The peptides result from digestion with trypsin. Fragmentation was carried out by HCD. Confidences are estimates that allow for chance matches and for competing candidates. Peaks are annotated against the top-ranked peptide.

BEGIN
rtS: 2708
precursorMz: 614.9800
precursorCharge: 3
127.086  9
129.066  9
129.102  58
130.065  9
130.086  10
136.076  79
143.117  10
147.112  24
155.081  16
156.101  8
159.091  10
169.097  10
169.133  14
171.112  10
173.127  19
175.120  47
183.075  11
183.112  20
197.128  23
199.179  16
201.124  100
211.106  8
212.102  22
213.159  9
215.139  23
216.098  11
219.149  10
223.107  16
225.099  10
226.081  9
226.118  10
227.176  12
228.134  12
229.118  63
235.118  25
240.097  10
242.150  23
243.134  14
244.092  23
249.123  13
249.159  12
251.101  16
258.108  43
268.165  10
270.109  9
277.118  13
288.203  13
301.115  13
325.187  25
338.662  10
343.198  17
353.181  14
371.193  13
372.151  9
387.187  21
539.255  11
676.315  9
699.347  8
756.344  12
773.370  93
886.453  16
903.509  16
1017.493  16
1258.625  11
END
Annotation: 136.076 is immonium Y | 175.120 is y1 | 201.124 is a2 | 211.106 is b2-H2O | 229.118 is b2 | 240.097 is int(EGA-H2O) | 242.150 is int(GAL) | 258.108 is int(EGA) | 301.115 is int(NEG) | 338.662 is y5²⁺ | 371.193 is int(EGAL) | 372.151 is int(NEGA) | 387.187 is y6²⁺ | 539.255 is y4 | 676.315 is y5 | 756.344 is y6-NH3 | 773.370 is y6 | 886.453 is y7 | 1017.493 is y8 | 1258.625 is y11
Best hit: VEINEGALMLPHYNSR - 99%
Modified residues: none | Error: +4.7 ppm | Backbone bonds with an ion: 8 of 15 | Precursor neutral mass: 1841.918 Da | Termini: one end was not made by the enzyme